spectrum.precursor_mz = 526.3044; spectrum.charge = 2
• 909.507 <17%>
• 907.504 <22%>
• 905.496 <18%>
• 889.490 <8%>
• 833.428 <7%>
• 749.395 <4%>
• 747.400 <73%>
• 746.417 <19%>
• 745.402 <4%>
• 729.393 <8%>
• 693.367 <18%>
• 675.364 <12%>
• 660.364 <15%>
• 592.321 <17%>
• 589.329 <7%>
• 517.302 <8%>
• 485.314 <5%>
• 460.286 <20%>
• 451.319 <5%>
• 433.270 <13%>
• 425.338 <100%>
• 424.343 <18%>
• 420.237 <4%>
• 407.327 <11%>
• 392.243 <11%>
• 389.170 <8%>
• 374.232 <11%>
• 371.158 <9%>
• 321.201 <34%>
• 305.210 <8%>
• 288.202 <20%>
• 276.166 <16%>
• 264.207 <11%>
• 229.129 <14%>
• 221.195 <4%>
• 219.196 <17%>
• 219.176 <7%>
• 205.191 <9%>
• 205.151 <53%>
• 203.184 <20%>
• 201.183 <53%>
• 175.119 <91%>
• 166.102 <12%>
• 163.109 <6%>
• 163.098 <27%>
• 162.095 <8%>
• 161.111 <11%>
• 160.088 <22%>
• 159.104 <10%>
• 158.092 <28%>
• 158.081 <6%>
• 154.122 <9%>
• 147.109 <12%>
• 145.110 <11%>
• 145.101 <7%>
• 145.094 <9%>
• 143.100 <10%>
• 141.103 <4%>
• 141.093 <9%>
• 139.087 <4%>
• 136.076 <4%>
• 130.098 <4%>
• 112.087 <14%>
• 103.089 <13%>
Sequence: (itraq8)-SAETIAR
How sure: 0.98
Monoisotopic mass: 1050.5976 Da | Matched intensity: 25% | Species: Microcystis aeruginosa | Precursor neutral mass: 1050.594 Da
Labelled peaks:
  175.119 y(1)
  460.286 y(4)
  589.329 y(5)
  660.364 y(6)
  392.243 b(1)
  592.321 b(3)
  693.367 b(4)
  158.092 y(1)-NH3
  229.129 y(2)-NH3
  675.364 b(4)-H2O
  517.302 parent-H2O^2
  112.087 R-NH3 immonium
  305.210 intact tag

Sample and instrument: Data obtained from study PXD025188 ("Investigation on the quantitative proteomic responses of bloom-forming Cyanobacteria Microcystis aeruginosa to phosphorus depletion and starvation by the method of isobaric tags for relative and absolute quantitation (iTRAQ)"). Sample source (organism): Microcystis aeruginosa. Sample conditions: strain: FACHB-905; material: cells; medium: BG-11 with varied phosphorus; time: 7 days; mixed conditions: phosphorus 5.4 mg/L (2 replicates), 0.054 mg/L (3 replicates), 0 mg/L (3 replicates); fraction: SCX fraction 6. Protease used: trypsin. The measurements used Q Exactive HF as the mass spectrometer and HCD for fragmentation.